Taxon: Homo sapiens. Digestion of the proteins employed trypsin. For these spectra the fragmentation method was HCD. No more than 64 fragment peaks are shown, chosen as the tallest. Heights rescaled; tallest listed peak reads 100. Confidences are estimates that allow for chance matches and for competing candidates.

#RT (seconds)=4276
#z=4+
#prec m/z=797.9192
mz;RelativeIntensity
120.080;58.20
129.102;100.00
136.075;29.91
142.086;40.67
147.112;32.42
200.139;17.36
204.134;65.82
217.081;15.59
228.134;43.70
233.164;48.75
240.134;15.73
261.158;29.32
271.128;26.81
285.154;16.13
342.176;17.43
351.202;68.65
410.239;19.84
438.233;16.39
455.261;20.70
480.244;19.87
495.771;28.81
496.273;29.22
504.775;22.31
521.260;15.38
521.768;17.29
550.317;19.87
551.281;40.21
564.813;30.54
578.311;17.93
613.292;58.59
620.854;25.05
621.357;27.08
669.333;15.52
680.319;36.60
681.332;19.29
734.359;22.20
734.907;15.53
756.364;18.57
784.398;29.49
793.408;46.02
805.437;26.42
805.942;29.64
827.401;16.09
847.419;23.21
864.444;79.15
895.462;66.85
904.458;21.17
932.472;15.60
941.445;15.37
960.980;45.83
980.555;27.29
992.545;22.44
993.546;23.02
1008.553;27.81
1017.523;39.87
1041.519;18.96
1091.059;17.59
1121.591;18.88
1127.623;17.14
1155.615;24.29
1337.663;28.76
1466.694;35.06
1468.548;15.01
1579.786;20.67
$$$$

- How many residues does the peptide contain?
  The peptide is 29 residues long.

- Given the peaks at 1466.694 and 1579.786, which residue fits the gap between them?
  Subtraction gives 113.092, which matches the residue mass of leucine or isoleucine (L/I) (113.084).

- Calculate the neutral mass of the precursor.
  By the relation M = (m/z − 1.00728) × 4, M is 3187.648 Da.

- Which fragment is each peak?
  {"y1": 147.112, "y2": 204.134, "y3": 351.202, "y4": 480.244, "y5": 551.281, "y6": 680.319, "y7": 793.408, "y8": 864.444, "y9": 992.545, "y10": 1121.591, "y12": 1337.663, "y12^2": 669.333, "y13": 1466.694, "y14": 1579.786, "y15^2": 847.419, "y17^2": 932.472, "y18^2": 960.980, "y19^2": 1017.523, "y20^2": 1091.059, "b1": 142.086, "b2": 271.128, "b5": 613.292, "b8": 895.462, "b9": 1008.553, "b9^2": 504.775, "b10": 1155.615, "b10^2": 578.311, "b15^2": 805.437, "y1-H2O": 129.102, "b9-H2O^2": 495.771, "a9": 980.555, "a10": 1127.623, "int(KA)": 200.139, "int(TD)": 217.081, "int(LN)": 228.134, "int(LF-CO)": 233.164, "int(LF)": 261.158, "int(GLN)": 285.154, "int(GGLN)": 342.176, "Imm-F": 120.080, "b9-H2O^2 M+1": 496.273, "b15^2 M+1": 805.942, "y9 M+1": 993.546}

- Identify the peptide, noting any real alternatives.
  [+42.0106]-VEADRPGKLFIGGLNLETDEKALEAEFGK
Probability: 99%
Other possibilities: none

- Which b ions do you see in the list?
  b1, b2, b5, b8, b9, b10 and b15.

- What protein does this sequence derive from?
  RNA-binding motif protein, X-linked-like-2 (RBMXL2, O75526), residues 2 to 30.

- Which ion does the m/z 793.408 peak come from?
  m/z 793.408 is labelled y7, which refers to the last 7 residues (LEAEFGK), charge 1+.